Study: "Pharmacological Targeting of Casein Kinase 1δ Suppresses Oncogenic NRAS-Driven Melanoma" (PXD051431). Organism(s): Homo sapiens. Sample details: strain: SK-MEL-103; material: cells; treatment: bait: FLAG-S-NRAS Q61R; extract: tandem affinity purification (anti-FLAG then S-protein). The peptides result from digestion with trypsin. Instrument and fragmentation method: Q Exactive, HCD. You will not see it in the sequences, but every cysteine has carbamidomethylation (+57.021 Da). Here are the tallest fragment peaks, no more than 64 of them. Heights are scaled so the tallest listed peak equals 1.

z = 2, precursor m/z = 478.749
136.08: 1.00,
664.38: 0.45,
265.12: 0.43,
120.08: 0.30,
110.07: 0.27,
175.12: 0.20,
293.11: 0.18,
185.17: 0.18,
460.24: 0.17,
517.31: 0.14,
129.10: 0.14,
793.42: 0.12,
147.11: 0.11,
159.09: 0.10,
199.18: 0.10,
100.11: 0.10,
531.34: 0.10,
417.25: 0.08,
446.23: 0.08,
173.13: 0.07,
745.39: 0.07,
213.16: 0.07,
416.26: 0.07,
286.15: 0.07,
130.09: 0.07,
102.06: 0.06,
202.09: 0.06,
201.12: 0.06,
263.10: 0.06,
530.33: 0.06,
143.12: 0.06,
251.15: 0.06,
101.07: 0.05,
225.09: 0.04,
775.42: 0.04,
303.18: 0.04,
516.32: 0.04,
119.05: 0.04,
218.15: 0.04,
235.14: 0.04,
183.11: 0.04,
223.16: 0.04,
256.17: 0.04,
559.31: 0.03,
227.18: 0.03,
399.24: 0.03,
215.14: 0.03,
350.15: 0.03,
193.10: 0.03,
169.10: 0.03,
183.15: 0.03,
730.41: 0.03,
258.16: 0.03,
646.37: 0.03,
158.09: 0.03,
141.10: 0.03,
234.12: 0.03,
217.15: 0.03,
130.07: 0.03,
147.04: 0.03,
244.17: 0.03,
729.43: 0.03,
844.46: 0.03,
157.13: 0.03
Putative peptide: YEFTLQR
P(correct): 99%
Close rivals: -
Modified residues: none
Theoretical neutral mass: 955.4763 Da
Intensity explained: 53%
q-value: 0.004
Organism: Homo sapiens
Observed mass: 955.483 Da
Stretches of unproven order: none
What each peak is: 175.12 [y1 +R], 303.18 [y2 +Q], 416.26 [y3 +L], 517.31 [y4 +T], 664.38 [y5 +F], 793.42 [y6 +E], 293.11 [b2 +YE], 158.09 [y1-NH3], 286.15 [y2-NH3], 399.24 [y3-NH3], 646.37 [y5-H2O], 775.42 [y6-H2O], 265.12 [a2], 215.14 [int(TL)], 101.07 [imm(Q)], 102.06 [imm(E)], 120.08 [imm(F)], 136.08 [imm(Y)]